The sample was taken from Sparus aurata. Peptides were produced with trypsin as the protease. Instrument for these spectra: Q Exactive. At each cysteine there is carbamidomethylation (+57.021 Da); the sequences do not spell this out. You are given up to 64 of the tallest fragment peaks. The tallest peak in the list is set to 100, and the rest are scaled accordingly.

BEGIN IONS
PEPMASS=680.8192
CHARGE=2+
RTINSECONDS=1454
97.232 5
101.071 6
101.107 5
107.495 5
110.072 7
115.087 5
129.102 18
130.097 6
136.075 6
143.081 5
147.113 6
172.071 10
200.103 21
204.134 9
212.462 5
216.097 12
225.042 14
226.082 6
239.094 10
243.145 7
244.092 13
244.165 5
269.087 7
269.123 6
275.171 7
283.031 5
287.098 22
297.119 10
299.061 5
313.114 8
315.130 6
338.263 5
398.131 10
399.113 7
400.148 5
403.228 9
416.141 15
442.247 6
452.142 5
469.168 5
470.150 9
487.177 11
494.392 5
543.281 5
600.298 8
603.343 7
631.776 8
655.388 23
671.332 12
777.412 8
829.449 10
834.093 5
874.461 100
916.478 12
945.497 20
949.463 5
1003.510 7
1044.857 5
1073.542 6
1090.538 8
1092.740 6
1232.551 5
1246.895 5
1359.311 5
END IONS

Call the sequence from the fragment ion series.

The precursor appears at m/z 680.8192 with charge 2+; its neutral mass is 1359.624 Da.

From a start of water plus a proton (19.018), the y ions read from the C-terminal end:
y1 147.113: +128.095 = K
y2 204.134: +57.021 = G
y3 275.171: +71.037 = A
y4 403.228: +128.057 = Q
y6 603.343: +200.115 = possibly L/I + S, or T + V
y8 777.412: +174.069 = possibly S + S
y9 874.461: +97.049 = P
y10 945.497: +71.036 = A
Subtracting the last y ion from MH+: 415.13 = an unassigned stretch

b ladder (N-terminus first), start = proton (1.007):
b(n) 287.098: +286.091 = an unassigned stretch
b(n) 416.141: +129.043 = E
b(n) 487.177: +71.036 = A

The steps fix (286.091 Da)EAP(174.069 Da)(200.115 Da)QAGK, where a mass stands for residues that they leave open.

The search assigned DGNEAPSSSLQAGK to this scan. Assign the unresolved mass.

DGN accounts for the 286.091 gap (calc. 286.091).
SS accounts for the 174.069 gap (calc. 174.064).
SL accounts for the 200.115 gap (calc. 200.116).
Peptide mass: 1359.627 Da (calculated).

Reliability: 99%
Marked peaks: imm(Q) (101.071); imm(K) (101.107); y1-H2O (129.102); y1 (147.113); int. GN (172.071); y2 (204.134); int. NE-CO (216.097); int. NE-H2O (226.082); int. NE (244.092); b3-H2O (269.087); y3 (275.171); b3 (287.098); int. NEA-H2O (297.119); int. NEA (315.130); b4-H2O (398.131); b4-NH3 (399.113); y4 (403.228); b4 (416.141); b5-H2O (469.168); b5-NH3 (470.150); b5 (487.177); int. PSSSLQ (600.298); y6 (603.343); y8 (777.412); y9 (874.461); y10 (945.497)
Likely co-fragmented peptide: AAGASSSSSPAQLAR (2+, m/z 680.84): b2 (143.081); b3 (200.103); y6 (655.388); y8 (829.449); y9 (916.478); y10 (1003.510)